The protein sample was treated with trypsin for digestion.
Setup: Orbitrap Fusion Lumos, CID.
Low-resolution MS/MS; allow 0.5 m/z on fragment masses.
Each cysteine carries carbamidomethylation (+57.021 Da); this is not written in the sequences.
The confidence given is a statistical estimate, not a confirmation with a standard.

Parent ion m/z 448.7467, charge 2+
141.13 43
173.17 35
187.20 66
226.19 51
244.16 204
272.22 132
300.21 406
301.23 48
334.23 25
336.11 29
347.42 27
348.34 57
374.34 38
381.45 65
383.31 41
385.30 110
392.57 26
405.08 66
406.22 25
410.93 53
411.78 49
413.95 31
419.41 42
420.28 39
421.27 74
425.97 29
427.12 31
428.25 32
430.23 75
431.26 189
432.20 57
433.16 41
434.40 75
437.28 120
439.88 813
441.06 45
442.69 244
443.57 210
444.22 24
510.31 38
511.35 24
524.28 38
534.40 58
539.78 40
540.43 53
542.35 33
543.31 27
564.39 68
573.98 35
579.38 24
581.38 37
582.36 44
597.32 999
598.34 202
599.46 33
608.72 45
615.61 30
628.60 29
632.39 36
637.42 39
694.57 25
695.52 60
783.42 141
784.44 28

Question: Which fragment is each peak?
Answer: 510.31 -> y4+; 597.32 -> y5+ +S; 783.42 -> y6+ +W; 300.21 -> b2+ +LW; 579.38 -> y5-H2O+; 272.22 -> a2+; 439.88 -> prec-H2O++; 598.34 -> y5+ M+1; 784.44 -> y6+ M+1

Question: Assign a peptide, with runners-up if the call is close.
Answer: LWSYISK - 0.90

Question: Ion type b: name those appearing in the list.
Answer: b2.

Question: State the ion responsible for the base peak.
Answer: At m/z 597.32 the ion is y5+, which denotes the last 5 residues (SYISK), charge 1+.

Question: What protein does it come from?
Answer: Ribosomal protein S6 kinase delta-1 (Rps6kc1, Q8BLK9), residues 411 to 417.

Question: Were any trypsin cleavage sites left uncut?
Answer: Count: 0.